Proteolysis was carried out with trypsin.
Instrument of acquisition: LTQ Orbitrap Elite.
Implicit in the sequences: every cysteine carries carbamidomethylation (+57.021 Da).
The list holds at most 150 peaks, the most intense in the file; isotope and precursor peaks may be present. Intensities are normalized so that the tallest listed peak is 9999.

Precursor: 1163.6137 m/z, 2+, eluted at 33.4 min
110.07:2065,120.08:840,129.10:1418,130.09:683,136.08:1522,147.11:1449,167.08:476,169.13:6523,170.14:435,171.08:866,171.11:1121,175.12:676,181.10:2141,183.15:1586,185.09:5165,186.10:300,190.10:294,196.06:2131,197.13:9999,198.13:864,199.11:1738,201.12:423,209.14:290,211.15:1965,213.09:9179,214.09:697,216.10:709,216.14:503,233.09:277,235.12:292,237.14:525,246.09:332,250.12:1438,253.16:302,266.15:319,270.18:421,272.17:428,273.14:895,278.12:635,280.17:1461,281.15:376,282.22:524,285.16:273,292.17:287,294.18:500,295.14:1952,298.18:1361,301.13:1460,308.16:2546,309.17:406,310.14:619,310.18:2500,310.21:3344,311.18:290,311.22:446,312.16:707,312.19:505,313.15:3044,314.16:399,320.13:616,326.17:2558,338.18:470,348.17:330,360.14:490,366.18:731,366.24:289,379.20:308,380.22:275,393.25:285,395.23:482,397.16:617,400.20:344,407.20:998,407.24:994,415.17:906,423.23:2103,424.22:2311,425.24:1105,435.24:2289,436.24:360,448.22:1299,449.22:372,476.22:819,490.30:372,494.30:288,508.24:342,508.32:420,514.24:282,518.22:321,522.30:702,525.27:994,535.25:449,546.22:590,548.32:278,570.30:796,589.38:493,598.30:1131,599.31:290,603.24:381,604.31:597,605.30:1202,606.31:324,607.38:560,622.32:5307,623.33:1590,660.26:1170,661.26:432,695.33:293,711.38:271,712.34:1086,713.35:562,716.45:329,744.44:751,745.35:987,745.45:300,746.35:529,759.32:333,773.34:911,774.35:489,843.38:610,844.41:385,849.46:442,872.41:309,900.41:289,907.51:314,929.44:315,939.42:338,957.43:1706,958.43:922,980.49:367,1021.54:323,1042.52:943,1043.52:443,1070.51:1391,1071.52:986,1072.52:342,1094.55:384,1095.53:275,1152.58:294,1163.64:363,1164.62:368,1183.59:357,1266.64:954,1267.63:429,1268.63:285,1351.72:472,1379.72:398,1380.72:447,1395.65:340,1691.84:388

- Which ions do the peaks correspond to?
  147.11 y1; 310.18 y2; 424.22 y3; 525.27 y4; 622.32 y5; 849.46 y8; 980.49 y9; 1094.55 y10; 1691.84 y15; 213.09 b2; 326.17 b3; 423.23 b4; 522.30 b5; 129.10 y1-H2O; 130.09 y1-NH3; 292.17 y2-H2O; 407.20 y3-NH3; 508.24 y4-NH3; 604.31 y5-H2O; 605.30 y5-NH3; 308.16 b3-H2O; 185.09 a2; 298.18 a3; 395.23 a4; 494.30 a5; 246.09 internal MGG; 294.18 internal LPT-H2O; 295.14 internal PTN-H2O; 310.21 internal IPV; 312.19 internal LPT; 313.15 internal PTN; 338.18 internal TVH; 360.14 internal NMGG; 400.20 internal VHY; 415.17 internal HYN; 435.24 internal PTVH; 476.22 internal PTNY; 508.32 internal PVLPT; 514.24 internal VHYN; 546.22 internal HYNM; 598.30 internal PTVHY; 712.34 internal PTVHYN; 110.07 imm(H); 136.08 imm(Y); 186.10 a2 iso1; 214.09 b2 iso1; 309.17 b3-H2O iso1; 311.18 y2 iso1; 311.22 internal IPV iso1; 436.24 internal PTVH iso1; 599.31 internal PTVHY iso1; 606.31 y5-NH3 iso1; 623.33 y5 iso1; 713.35 internal PTVHYN iso1

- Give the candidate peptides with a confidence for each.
  1. DPIPVLPTVHYNMGGIPTNYK (prob. 99%)

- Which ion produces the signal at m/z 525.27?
  m/z 525.27 is assigned as y4, that is, the last 4 residues (TNYK), charge 1+.